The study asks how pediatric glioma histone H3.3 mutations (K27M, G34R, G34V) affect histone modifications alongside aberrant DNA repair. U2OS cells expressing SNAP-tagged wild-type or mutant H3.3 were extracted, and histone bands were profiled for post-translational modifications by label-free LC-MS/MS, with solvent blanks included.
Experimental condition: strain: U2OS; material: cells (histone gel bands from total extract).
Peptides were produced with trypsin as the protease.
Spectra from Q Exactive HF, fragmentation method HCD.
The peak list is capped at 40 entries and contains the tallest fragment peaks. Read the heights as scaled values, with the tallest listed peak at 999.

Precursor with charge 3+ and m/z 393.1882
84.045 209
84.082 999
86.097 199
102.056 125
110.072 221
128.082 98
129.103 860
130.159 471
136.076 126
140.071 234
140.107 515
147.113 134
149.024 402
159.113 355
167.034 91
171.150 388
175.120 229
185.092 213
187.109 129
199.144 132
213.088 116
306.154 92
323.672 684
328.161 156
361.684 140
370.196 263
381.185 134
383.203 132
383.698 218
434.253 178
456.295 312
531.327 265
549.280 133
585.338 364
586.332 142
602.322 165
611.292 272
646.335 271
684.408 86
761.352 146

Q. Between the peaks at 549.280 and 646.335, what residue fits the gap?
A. The gap amounts to 97.055; the matching residue is proline (P) at residue mass 97.053.

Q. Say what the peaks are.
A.
147.113	y1 +K
434.253	y3 +MR
549.280	y4 +D
646.335	y5 +P
323.672	y5^2+
761.352	y6 +D
381.185	y6^2+
129.103	y1-18
213.088	b2-18
102.056	a1
84.045	E-18 immonium
84.082	K-17 immonium

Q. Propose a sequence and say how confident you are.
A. ETSVDPDMRK - near certain